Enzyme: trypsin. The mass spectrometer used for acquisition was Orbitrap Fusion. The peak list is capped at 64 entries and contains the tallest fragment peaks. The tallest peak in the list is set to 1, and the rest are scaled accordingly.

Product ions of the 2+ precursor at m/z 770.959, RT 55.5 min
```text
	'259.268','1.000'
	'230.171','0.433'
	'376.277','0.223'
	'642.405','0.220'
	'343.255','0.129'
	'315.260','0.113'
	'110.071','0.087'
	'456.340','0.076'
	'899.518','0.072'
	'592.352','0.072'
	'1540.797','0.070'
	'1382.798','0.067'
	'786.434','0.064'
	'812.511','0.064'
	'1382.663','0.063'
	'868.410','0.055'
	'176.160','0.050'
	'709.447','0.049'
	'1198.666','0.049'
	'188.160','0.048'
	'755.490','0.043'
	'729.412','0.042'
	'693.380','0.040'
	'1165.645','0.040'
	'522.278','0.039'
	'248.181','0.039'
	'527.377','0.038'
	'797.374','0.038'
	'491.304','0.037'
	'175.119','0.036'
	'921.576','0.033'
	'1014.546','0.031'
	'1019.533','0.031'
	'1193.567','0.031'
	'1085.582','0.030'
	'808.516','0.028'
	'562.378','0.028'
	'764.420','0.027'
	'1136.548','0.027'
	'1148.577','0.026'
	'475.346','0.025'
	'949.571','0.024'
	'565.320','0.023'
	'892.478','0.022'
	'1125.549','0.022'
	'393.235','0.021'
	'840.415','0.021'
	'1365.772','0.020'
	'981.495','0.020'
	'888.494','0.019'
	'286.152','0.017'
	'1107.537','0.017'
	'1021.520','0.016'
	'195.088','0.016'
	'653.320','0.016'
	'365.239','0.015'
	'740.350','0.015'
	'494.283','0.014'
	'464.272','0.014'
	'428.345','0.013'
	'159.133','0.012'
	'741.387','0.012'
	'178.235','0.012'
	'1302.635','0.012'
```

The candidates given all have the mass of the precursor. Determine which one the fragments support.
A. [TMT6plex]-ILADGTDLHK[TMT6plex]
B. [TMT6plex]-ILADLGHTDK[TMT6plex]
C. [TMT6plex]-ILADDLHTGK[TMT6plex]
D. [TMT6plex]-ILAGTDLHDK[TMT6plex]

B, i.e. [TMT6plex]-ILADLGHTDK[TMT6plex]. A count of matched b and y ions gives 10 for A, 17 for B, 10 for C and 9 for D.

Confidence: 0.99
Assignments: H immonium 110.071 | tag ion 230.171 | a1 315.260 | b1 343.255 | y1 376.277 | a2 428.345 | b2 456.340 | y2 491.304 | b3 527.377 | y3 592.352 | b4 642.405 | y4 729.412 | b5 755.490 | y5 786.434 | b6 812.511 | y6 899.518 | a7 921.576 | b7 949.571 | y7 1014.546 | y8 1085.582 | b9 1165.645 | y9 1198.666
Likely also present: [TMT6plex]-YEMSGALSGLQR, charge 2, m/z 770.90; its peaks: y1 175.119 | b2 522.278 | b3 653.320 | b4 740.350 | b5 797.374 | b6 868.410 | y9 888.494 | b7 981.495 | y10 1019.533 | b9 1125.549 | y11 1148.577